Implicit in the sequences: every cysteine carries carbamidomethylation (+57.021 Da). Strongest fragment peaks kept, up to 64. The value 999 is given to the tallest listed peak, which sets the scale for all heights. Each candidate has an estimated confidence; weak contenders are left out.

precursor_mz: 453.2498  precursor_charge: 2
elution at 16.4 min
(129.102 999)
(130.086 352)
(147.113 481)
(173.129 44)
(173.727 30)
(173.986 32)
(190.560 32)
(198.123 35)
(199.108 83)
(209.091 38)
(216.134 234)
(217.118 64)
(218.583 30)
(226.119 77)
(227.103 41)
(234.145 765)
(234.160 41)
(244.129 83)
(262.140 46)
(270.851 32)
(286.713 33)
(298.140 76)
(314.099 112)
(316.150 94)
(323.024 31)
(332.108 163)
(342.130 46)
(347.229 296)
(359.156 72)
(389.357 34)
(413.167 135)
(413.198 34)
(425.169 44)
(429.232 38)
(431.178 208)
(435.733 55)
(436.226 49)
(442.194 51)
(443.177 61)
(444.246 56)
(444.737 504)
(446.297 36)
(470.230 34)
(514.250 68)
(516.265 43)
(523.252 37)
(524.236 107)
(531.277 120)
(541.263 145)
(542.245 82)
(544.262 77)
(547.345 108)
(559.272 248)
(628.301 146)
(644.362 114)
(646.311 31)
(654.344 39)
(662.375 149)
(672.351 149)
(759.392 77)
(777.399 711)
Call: KDDTVISK (prob. 99%)
PTMs: none; Chemical formula: C38H68N10O15; Monoisotopic mass: 904.4866 Da; Precursor error: -1.7 ppm; Bond coverage: 7 of 7; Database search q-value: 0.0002; Protein match: Zinc finger protein 521-like (LOC113508877, A0A7E5X3M9); Order not shown by the fragments: none
Marked peaks:
147.113 → y1
234.145 → y2
347.229 → y3
446.297 → y4
547.345 → y5
662.375 → y6
777.399 → y7
244.129 → b2
359.156 → b3
559.272 → b5
672.351 → b6
759.392 → b7
129.102 → y1-H2O
130.086 → y1-NH3
217.118 → y2-NH3
644.362 → y6-H2O
226.119 → b2-H2O
227.103 → b2-NH3
342.130 → b3-NH3
442.194 → b4-H2O
443.177 → b4-NH3
541.263 → b5-H2O
542.245 → b5-NH3
654.344 → b6-H2O
216.134 → a2
531.277 → a5
444.246 → parent-H2O^2
444.737 → parent-NH3^2
298.140 → internal-DTV-H2O
314.099 → internal-DDT-H2O
316.150 → internal-DTV
332.108 → internal-DDT
429.232 → internal-DTVI
431.178 → internal-DDTV

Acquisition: Material from Trichoplusia ni was analysed. Digestion protease: trypsin. Acquired on Orbitrap Exploris 480 with HCD.